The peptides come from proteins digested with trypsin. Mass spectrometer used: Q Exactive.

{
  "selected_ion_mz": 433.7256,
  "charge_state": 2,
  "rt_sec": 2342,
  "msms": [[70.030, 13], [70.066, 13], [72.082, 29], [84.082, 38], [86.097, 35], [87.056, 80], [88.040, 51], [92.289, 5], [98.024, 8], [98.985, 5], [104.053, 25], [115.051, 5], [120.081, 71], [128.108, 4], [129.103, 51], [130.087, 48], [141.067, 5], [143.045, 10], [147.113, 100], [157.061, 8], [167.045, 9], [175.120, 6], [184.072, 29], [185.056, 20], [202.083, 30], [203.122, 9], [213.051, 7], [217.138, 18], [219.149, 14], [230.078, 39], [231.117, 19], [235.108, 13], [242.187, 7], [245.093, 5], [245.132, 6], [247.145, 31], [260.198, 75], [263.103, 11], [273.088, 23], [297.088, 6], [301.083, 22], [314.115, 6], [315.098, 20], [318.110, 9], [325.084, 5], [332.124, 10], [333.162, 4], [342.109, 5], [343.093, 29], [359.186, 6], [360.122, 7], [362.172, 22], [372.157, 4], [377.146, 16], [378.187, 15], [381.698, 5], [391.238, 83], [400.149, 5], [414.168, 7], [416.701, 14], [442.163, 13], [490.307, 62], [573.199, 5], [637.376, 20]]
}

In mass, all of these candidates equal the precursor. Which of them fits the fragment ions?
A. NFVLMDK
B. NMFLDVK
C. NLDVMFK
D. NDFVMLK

Answer: D
Count of matched b and y ions: 1 for A, 1 for B, 1 for C and 7 for D.

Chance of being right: 99%
Annotated peaks:
- y1, 147.113
- y2, 260.198
- y3, 391.238
- y4, 490.307
- y5, 637.376
- b2, 230.078
- b3, 377.146
- y1-H2O, 129.103
- y1-NH3, 130.087
- y2-H2O, 242.187
- b2-NH3, 213.051
- b3-NH3, 360.122
- a1, 87.056
- a2, 202.083
- VM-CO internal, 203.122
- ML-CO internal, 217.138
- FV-CO internal, 219.149
- VM internal, 231.117
- DF-CO internal, 235.108
- ML internal, 245.132
- FV internal, 247.145
- DF internal, 263.103
- DFV internal, 362.172
- FVM internal, 378.187
- imm. V, 72.082
- imm. K-NH3, 84.082
- imm. L/I, 86.097
- imm. D, 88.040
- imm. M, 104.053
- imm. F, 120.081